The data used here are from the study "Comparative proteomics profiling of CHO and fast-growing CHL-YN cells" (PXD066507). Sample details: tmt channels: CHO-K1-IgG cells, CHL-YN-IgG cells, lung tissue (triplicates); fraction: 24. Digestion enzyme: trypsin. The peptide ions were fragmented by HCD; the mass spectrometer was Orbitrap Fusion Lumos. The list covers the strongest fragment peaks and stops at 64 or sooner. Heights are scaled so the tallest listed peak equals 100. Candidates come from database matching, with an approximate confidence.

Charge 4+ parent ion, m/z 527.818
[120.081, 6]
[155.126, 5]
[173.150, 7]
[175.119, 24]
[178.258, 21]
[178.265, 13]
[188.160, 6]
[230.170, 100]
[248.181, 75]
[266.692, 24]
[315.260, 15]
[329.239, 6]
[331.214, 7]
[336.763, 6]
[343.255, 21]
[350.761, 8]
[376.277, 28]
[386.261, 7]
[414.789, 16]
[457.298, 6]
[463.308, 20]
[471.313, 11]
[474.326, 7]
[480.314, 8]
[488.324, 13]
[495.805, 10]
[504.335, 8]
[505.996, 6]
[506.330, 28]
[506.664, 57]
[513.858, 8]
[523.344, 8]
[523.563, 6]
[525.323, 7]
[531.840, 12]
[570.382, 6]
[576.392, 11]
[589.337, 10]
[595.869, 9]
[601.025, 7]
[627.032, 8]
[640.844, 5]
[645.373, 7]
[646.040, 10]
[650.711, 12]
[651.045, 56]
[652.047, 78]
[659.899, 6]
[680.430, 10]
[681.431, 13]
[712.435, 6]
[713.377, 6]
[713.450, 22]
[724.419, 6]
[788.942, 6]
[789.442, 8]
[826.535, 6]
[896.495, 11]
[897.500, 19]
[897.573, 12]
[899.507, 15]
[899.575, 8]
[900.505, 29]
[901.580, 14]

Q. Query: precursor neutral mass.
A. That works out to 2107.243 Da: (m/z − 1.00728) × 4.

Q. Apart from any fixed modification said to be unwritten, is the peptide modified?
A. Yes. The peptide carries the following: a TMT 6/10/11-plex tag on the N-terminus, a TMT 6/10/11-plex tag on K2 and a TMT 6/10/11-plex tag on K10.

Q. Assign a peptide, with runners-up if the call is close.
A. (tmt)-IK(tmt)QFSQQEEK(tmt)R
Conf.: near certain
Could also be: none in contention

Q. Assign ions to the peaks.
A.
- whole tag, 230.170
- y5-H2O, 900.505
- y2++, 266.692
- y1, 175.119
- b1, 343.255
- b3++, 414.789
- a1, 315.260
- b4++, 488.324
- b5++, 531.840
- y10+++, 589.337
- b6++, 595.869
- b9++ iso1, 789.442
- b2++, 350.761
- y3++, 331.214
- immonium F, 120.081
- b8++, 724.419
- b9++, 788.942
- p-NH3++++, 523.563
- b7++, 659.899
- y8++, 640.844

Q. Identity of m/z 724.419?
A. m/z 724.419 corresponds to b8++, i.e. the first 8 residues (IKQFSQQE), charge 2+.